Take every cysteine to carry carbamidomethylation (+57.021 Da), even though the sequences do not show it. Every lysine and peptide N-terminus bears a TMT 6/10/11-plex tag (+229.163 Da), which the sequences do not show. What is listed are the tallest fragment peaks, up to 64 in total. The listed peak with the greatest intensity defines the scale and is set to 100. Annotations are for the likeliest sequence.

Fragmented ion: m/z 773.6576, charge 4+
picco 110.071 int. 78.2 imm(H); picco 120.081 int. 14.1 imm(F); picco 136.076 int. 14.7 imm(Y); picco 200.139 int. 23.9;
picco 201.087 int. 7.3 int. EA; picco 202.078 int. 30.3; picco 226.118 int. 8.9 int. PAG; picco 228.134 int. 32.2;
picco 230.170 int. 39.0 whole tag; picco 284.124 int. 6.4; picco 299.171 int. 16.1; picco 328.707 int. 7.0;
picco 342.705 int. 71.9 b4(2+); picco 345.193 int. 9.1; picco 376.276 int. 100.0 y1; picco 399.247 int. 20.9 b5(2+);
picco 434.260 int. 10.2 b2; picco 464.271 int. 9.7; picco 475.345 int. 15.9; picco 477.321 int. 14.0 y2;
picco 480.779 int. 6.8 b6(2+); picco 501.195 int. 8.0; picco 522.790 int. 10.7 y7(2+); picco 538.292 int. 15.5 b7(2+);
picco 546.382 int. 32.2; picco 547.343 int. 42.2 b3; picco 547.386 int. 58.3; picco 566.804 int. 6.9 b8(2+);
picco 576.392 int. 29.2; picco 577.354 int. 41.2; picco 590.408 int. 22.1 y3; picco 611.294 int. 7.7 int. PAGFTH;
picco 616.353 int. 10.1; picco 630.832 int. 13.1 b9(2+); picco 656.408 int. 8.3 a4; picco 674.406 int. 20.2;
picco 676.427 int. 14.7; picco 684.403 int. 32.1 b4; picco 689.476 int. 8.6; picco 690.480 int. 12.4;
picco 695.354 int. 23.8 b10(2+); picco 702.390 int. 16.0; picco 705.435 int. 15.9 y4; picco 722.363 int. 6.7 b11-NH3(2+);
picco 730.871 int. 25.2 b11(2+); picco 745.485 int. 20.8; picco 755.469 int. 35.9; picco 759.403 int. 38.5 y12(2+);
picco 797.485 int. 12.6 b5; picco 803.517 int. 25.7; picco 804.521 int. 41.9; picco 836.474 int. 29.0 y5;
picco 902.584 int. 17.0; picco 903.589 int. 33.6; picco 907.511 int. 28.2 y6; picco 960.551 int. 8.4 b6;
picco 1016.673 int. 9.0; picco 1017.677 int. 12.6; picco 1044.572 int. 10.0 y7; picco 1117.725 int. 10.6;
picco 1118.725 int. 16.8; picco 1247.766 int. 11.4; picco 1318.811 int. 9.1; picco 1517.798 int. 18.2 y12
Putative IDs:
1. GFLHLYN[Deamidated]GQEAIPAGFTHAMDLTK via the M+1 peak (90%)
Explained intensity: 54%
Cleavages seen: 18 of 23
Stretches of unproven order: G1-F2, P13-T17

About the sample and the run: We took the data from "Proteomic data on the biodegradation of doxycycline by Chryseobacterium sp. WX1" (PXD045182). The sample originates from Chryseobacterium sp. P567. Sample conditions: strain: WX1; material: cells; time: 24 h; medium: doxycycline degradation medium. Enzyme used for proteolysis: trypsin. Mass spectrometer: Orbitrap Exploris 480. Fragmentation method: HCD.